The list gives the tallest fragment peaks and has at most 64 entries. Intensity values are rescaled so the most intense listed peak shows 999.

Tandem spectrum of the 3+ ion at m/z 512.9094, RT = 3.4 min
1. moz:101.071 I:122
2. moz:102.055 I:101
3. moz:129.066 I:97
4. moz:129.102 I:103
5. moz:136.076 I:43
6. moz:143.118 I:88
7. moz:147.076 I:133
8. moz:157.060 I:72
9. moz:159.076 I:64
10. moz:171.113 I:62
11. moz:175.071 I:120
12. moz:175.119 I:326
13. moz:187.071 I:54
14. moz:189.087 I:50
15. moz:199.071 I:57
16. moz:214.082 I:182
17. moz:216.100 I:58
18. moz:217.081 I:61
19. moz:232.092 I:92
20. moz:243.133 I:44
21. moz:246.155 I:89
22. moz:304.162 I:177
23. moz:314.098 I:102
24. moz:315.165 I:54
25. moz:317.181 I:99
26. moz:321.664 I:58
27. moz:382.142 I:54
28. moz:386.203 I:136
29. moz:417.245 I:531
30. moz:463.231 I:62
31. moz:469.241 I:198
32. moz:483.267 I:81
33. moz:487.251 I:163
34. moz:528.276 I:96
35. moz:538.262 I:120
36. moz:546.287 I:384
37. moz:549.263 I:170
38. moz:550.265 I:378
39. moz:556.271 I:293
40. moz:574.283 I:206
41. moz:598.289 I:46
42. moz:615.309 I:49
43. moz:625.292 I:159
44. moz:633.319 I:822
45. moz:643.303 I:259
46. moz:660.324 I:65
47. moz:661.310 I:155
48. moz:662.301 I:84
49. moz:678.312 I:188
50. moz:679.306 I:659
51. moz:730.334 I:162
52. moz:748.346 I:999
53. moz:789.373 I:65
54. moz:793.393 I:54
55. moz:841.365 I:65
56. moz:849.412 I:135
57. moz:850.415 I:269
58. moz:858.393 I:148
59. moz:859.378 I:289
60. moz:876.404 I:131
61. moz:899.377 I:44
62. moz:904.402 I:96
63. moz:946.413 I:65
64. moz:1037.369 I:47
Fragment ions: 101.071 [Imm-Q], 102.055 [Imm-E], 147.076 [int(SS-CO)], 157.060 [int(SS-H2O)], 159.076 [int(AD-CO)], 175.071 [int(SS)], 175.119 [y1+], 187.071 [int(AD)], 189.087 [int(TS)], 199.071 [int(SE-H2O)], 216.100 [int(SQ)], 217.081 [int(SE)], 243.133 [int(EL)], 304.162 [y2+], 315.165 [b3+], 386.203 [b4+], 417.245 [y3+], 469.241 [b5-H2O+], 487.251 [b5+], 528.276 [y4-H2O+], 546.287 [y4+], 556.271 [b6-H2O+], 574.283 [b6+], 615.309 [y5-H2O+], 633.319 [y5+], 643.303 [b7-H2O+], 661.310 [b7+], 730.334 [y6-H2O+], 748.346 [y6+], 789.373 [b8+], 858.393 [y7-H2O+], 859.378 [y7-NH3+], 876.404 [y7+], 904.402 [b9+], 946.413 [y8-NH3+]
Putative IDs:
- KADATSSQDSELER | 0.99
Monoisotopic mass: 1535.7063 Da | Precursor error: +0.0 ppm | Explained intensity: 65% | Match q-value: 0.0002 | Observed mass: 1535.706 Da | Order not shown by the fragments: K1-D3

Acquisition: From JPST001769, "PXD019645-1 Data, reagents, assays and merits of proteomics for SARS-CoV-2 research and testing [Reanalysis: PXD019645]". The protease here was trypsin. Spectrometer: Orbitrap Fusion Lumos.